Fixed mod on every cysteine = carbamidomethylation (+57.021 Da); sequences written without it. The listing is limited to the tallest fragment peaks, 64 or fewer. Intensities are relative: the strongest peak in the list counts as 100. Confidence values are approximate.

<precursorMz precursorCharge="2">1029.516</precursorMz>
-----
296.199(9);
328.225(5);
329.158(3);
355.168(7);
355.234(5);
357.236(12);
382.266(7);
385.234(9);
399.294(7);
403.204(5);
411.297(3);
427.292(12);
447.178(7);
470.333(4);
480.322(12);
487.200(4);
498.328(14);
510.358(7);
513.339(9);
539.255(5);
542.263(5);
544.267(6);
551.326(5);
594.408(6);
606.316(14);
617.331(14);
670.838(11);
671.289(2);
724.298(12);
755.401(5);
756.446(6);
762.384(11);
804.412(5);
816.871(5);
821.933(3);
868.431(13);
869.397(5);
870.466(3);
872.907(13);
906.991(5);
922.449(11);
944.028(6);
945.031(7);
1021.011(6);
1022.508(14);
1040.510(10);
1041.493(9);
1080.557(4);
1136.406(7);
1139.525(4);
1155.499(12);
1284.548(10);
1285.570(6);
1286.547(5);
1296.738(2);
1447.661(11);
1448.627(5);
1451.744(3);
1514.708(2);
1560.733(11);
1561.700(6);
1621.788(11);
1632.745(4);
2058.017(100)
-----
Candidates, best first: {"ITVIAIYEDGDGGHLTGNGR": "90%"}
Matched intensity: 46% | Cleavages seen: 9 of 19 | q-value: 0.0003 | Stretches of unproven order: I1-T2, I6-Y7, D9-D11, G12-H14, L15-T16, G17-R20
Assignments: b3-H2O (296.199), y3-NH3 (329.158), a4 (399.294), y4 (403.204), b4 (427.292), a5 (470.333), b5-H2O (480.322), b5 (498.328), y6 (617.331), y9 (868.431), y17 2+ (872.907), y18 2+ (922.449), prec-NH3 2+ (1021.011), y12 (1155.499), y13 (1284.548), y15 (1560.733), prec (2058.017)

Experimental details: In terms of species, the sample is from Mus musculus. Experimental condition: material: sperm from caudal epididymis; time: 8 weeks old; multiplexed genotypes: Tmem232 knockout and wild type. Cleaved with trypsin. What were the spectra measured on? timsTOF Pro. Charge deconvolution was applied to those fragments whose charge was readable.